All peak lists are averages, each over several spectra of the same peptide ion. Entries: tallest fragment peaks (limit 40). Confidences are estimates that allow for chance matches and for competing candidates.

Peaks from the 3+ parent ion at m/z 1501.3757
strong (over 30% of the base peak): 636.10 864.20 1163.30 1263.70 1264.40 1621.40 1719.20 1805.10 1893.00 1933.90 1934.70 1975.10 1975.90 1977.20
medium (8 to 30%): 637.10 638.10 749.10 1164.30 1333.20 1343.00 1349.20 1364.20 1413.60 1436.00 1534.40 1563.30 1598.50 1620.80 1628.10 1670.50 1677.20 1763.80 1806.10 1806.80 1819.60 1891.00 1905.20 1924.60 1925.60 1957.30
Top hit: SLTTGQLSEEFNQQLEAVC[+57.0215]GSVFGELESQAVDALDLPGC[+57.0215]FR (confidence 0.90)
Molecular formula: C193H301N51O69S2 | Matched intensity: 45% | Bonds covered: 13 of 40 | Protein match: Disks large-associated protein 3 (Dlgap3, P97838) | Organism: Rattus norvegicus
Labelled peaks: 1933.90 is b36^2+ | 636.10 is y5 | 1163.30 is y10 | 1264.40 is y23^2+ | 1263.70 is b23^2+ | 864.20 is y7 | 1534.40 is y28^2+ | 1349.20 is y25^2+ | 749.10 is y6 | 1670.50 is b31^2+ | 1164.30 is y10 isotope | 637.10 is y5 isotope | 1333.20 is y12 | 1819.60 is b34^2+ | 1620.80 is b30^2+ | 1598.50 is y29^2+ | 1763.80 is b33^2+ | 1413.60 is y26^2+ | 1924.60 is b36-18^2+

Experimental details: Sample: Rattus norvegicus. Fragmentation type: CID. Fragment tolerance: 0.5 m/z.